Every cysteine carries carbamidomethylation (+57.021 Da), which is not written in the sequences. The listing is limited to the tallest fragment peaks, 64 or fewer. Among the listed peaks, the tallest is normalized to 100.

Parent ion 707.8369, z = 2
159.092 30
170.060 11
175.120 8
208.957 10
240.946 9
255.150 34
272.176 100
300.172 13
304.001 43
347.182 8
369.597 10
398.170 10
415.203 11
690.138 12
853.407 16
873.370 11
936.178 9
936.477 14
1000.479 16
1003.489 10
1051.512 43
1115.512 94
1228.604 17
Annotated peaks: {"175.12": "y1", "853.41": "y7", "1000.48": "y8", "1115.51": "y9", "1228.60": "y10", "300.17": "b2", "415.20": "b3", "936.48": "y8-CH4SO", "1051.51": "y9-CH4SO", "272.18": "a2", "159.09": "imm W"}
Candidate peptides: {"WIDFM[Oxidation]SLETTR": "99%"}
Mass error: -0.4 ppm
Cleavages seen: 5 of 10
Precursor neutral mass: 1413.659 Da
Order taken from the database: M5-T10

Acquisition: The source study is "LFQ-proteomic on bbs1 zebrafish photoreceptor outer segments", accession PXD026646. This one is from Danio rerio. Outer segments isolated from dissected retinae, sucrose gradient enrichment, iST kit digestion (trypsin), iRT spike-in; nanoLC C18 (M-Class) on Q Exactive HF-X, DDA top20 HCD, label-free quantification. Conditions of this sample: material: photoreceptor outer segments (retina); genotype: bbs1 knockout; time: adult, 5 months; extract: sucrose gradient enriched outer segments. Digestion protease: trypsin. How were the ions fragmented? By HCD.